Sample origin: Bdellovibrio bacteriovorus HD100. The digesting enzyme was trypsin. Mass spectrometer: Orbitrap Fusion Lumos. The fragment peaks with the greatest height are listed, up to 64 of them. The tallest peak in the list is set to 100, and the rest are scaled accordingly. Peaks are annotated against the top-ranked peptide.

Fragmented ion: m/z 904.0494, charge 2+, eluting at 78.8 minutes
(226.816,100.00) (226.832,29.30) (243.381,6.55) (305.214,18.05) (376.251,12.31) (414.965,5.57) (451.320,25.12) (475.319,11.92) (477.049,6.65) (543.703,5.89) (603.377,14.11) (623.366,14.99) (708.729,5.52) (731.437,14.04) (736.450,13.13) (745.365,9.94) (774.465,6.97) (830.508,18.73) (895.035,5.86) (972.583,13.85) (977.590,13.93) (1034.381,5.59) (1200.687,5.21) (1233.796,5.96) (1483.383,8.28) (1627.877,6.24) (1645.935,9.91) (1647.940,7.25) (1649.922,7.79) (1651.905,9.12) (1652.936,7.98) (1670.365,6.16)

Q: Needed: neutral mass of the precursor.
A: Mass (neutral) 1806.084 Da, computed as (m/z − 1.00728) × 2.

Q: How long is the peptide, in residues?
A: It has 12 residues.

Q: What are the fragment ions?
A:
* 305.21 = tag ion
* 376.25 = b_1
* 451.32 = y_1
* 475.32 = b_2
* 603.38 = b_3
* 623.37 = y_3
* 731.44 = b_4
* 736.45 = y_4
* 830.51 = b_5
* 895.04 = p-H2O²⁺
* 972.58 = b_7
* 977.59 = y_7

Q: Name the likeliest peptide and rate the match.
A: [TMTpro]-AVQQVAAVLGDK[TMTpro] 0.99